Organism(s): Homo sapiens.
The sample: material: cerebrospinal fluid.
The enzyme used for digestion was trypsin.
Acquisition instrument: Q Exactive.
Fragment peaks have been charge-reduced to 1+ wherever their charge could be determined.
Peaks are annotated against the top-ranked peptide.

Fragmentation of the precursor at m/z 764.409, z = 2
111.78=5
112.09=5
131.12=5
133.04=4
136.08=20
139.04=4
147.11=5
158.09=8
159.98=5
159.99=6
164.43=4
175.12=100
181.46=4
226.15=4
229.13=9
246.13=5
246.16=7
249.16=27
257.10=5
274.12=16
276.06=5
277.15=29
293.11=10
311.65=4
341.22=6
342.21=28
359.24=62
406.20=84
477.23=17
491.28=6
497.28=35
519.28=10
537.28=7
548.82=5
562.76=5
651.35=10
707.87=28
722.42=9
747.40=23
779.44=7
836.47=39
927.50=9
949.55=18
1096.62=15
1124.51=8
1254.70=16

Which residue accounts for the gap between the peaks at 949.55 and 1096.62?
Between the peaks lies a gap of 147.07, matching phenylalanine (F), for which the residue mass is 147.07.

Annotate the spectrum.
175.12 is y1 +R; 497.28 is y4 +PPQ; 722.42 is y6 +PK; 779.44 is y7 +G; 836.47 is y8 +G; 949.55 is y9 +L; 1096.62 is y10 +F; 548.82 is y10^2; 1254.70 is y12 +GT; 707.87 is y13^2 +C[Carbamidomethyl]; 274.12 is b2 +LC[Carbamidomethyl]; 158.09 is y1-17; 246.13 is a2; 226.15 is int. PK; 112.09 is Imm-R-17; 133.04 is Imm-C(cam)

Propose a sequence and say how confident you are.
LC[Carbamidomethyl]GTFLGGPKPPQR
ID confidence: 99%
Close rivals: none found

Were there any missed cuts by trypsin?
None.

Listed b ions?
b2.

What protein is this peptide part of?
Cathepsin B (CTSB, P07858), residues 58 to 71.